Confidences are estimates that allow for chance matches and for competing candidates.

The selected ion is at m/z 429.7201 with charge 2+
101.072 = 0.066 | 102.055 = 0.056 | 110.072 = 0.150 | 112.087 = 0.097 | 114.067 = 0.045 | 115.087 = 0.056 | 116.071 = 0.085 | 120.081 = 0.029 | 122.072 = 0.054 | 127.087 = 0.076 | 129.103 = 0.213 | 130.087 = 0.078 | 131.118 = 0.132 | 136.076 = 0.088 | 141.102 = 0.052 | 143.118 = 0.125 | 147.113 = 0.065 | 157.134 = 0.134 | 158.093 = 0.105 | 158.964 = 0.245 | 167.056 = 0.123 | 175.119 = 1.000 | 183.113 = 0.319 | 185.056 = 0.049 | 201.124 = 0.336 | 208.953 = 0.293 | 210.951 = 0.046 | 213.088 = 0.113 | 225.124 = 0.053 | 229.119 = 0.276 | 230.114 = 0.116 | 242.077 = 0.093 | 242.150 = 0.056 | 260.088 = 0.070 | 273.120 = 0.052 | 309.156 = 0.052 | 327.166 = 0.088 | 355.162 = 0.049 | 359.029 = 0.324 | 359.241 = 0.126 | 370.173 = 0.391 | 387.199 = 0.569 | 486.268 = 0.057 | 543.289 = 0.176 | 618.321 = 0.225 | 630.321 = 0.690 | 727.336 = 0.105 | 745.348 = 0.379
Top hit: LDSGVPDR, 99%
Modified residues: none | Share of listed intensity explained: 56% | Neutral mass: 857.426 Da
Interpreted peaks: 112.09 -> imm(R-NH3), 158.09 -> y1-NH3, 175.12 -> y1, 201.12 -> a2, 213.09 -> int PD, 229.12 -> b2, 242.08 -> int DSG-H2O, 260.09 -> int DSG, 273.12 -> y2-NH3, 355.16 -> b4-H2O, 370.17 -> y3-NH3, 387.20 -> y3, 486.27 -> y4, 543.29 -> y5, 630.32 -> y6, 727.34 -> y7-H2O, 745.35 -> y7

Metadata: Organism: Rattus norvegicus. Digested with trypsin.